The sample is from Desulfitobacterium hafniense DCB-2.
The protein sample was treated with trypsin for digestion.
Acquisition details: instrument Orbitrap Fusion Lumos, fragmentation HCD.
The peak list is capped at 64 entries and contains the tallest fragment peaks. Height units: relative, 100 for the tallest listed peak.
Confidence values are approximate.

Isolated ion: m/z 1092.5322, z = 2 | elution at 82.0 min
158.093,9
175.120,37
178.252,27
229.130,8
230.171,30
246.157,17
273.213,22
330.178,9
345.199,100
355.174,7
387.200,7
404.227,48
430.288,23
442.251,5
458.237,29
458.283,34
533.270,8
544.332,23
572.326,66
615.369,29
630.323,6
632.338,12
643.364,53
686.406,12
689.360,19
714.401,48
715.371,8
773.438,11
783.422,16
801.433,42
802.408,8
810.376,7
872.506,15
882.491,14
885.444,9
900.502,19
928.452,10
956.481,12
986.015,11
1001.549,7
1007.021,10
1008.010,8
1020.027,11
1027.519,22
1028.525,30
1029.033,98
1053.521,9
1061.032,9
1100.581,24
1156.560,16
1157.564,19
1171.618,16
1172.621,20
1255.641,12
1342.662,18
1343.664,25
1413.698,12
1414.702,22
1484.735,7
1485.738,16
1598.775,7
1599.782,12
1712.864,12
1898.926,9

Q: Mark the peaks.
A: 158.09 y(1)-17 | 175.12 y(1) | 229.13 y(2)-17 | 230.17 whole tag | 246.16 y(2) | 330.18 y(3)-17 | 345.20 b(1) | 387.20 y(4)-17 | 404.23 y(4) | 430.29 a(2) | 458.28 b(2) | 533.27 y(5) | 544.33 a(3) | 572.33 b(3) | 615.37 a(4) | 632.34 y(6) | 643.36 b(4) | 686.41 a(5) | 714.40 b(5) | 773.44 a(6) | 783.42 b(6)-18 | 801.43 b(6) | 802.41 y(8)-64 | 872.51 a(7) | 882.49 b(7)-18 | 900.50 b(7) | 1100.58 b(9) | 1171.62 b(10) | 1172.62 b(10) M+1

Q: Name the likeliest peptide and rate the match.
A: (tmt)-DLNAASVEAAM(ox)SM(ox)VEGTAR
Match probability: 99%

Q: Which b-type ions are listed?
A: b1, b2, b3, b4, b5, b6, b7, b9 and b10.

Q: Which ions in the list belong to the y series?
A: y1, y2, y4, y5 and y6.